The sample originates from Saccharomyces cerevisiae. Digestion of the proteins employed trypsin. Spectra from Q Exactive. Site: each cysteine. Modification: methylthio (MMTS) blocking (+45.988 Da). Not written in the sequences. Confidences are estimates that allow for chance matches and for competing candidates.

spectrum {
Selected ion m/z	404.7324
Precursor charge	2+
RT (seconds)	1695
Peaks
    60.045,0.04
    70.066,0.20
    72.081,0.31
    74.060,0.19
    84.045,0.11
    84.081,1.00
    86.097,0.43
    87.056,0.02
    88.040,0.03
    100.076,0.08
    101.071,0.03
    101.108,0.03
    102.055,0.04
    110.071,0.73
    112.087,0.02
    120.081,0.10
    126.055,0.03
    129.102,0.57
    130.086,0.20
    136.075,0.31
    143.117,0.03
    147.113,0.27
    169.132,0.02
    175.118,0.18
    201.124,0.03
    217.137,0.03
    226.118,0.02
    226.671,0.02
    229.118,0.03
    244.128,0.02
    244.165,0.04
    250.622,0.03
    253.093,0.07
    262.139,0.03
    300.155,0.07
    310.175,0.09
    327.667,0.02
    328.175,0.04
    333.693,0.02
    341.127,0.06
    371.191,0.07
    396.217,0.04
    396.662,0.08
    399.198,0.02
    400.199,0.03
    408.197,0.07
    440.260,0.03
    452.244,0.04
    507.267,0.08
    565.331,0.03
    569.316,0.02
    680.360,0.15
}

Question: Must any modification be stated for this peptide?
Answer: No, none.

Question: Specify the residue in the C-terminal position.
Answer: The residue is lysine (K).

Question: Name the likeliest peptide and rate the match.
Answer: KDIAAYK (confident)

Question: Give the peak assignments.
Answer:
84.081 → immonium K-17
86.097 → immonium L/I
88.040 → immonium D
101.108 → a1
129.102 → y1-18
130.086 → y1-17
136.075 → immonium Y
147.113 → y1
226.118 → b2-18
244.128 → b2
300.155 → internal DIA
310.175 → y2
371.191 → internal DIAA
396.217 → precursor-17^2
452.244 → y4
565.331 → y5
680.360 → y6

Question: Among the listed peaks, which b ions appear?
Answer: b2.